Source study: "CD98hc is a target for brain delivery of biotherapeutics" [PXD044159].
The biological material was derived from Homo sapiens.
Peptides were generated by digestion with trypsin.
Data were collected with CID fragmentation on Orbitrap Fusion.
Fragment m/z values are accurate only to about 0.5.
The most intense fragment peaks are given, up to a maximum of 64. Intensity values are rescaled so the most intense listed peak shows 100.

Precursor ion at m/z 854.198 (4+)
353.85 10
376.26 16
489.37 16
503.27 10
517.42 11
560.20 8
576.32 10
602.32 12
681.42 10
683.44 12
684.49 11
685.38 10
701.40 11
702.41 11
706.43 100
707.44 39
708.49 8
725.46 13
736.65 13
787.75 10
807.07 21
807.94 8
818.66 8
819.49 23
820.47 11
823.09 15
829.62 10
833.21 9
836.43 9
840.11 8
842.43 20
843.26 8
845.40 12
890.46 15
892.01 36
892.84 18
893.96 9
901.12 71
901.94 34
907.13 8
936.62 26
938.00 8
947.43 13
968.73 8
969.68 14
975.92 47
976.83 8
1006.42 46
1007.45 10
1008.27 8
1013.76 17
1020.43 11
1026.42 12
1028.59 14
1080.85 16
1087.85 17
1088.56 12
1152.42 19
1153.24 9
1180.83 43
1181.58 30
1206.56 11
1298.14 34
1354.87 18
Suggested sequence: (+229.16)-TTGIVMDSGDGVTHTVPIYEGYALPHAILR at M+1
Match confidence: less likely, 35%
Observed mass: 3412.763 Da (M+1 peak)
Ions assigned:
353.85	y_6++
489.37	b_3
602.32	b_4
683.44	b_5-H2O
701.40	b_5
706.43	y_6
707.44	y_6 iso1
736.65	y_20+++
807.07	y_14++
819.49	y_7
820.47	y_7 iso1
823.09	y_23+++
842.43	b_15-H2O++
890.46	y_8
892.01	b_16-H2O++
901.12	b_16++
907.13	y_16++
938.00	y_26+++
947.43	b_7
975.92	y_17++ or y_27+++
1006.42	b_18++
1026.42	y_18++
1087.85	b_19++
1180.83	b_21++
1206.56	b_10